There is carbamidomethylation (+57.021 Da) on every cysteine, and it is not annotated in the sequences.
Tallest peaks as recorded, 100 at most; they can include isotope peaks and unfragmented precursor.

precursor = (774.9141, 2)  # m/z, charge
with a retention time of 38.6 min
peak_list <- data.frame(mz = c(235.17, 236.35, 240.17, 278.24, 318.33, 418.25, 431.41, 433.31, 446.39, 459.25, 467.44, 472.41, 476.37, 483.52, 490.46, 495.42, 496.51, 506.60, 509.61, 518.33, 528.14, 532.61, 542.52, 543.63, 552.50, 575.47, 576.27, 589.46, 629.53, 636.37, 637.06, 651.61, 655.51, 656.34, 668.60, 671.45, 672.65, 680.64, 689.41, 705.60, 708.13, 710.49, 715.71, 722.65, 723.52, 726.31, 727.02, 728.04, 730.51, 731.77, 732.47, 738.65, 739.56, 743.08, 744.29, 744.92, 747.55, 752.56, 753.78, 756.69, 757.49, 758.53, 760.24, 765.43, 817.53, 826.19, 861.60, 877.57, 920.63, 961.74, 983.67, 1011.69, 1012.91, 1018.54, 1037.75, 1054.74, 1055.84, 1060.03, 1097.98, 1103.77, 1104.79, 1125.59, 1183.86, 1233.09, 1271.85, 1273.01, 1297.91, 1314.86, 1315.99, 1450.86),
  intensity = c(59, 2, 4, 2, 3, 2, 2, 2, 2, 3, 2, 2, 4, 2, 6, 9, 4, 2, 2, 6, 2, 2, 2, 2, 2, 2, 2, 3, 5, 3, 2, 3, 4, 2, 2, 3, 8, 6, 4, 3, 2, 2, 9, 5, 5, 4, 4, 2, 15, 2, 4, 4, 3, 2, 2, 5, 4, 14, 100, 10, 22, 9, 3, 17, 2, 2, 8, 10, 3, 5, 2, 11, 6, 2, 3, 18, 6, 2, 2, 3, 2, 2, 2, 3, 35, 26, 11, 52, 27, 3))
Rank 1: PHPYPALTPEQKK[Carbamyl]
Certainty: medium
Alternative assignments: PHPYPALTPEQK[Carbamyl]K (very low)
Species: Mus musculus | Measured neutral mass: 1547.814 Da
Annotated peaks under the best match: [(318.33, "y2"), (446.39, "y3"), (575.47, "y4"), (1054.74, "y9"), (1314.86, "y11"), (235.17, "b2"), (495.42, "b4"), (877.57, "b8"), (1103.77, "b10"), (655.51, "y5-NH3"), (1037.75, "y9-NH3"), (656.34, "y5-NH3+i"), (1055.84, "y9+i"), (1104.79, "b10+i"), (1315.99, "y11+i")]

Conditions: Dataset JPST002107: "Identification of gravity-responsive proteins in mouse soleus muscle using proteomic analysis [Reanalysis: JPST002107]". Source species: Mus musculus. The enzyme used for digestion was trypsin. Note that the data were acquired on LTQ Orbitrap Elite with CID fragmentation. Fragment m/z values are accurate only to about 0.5.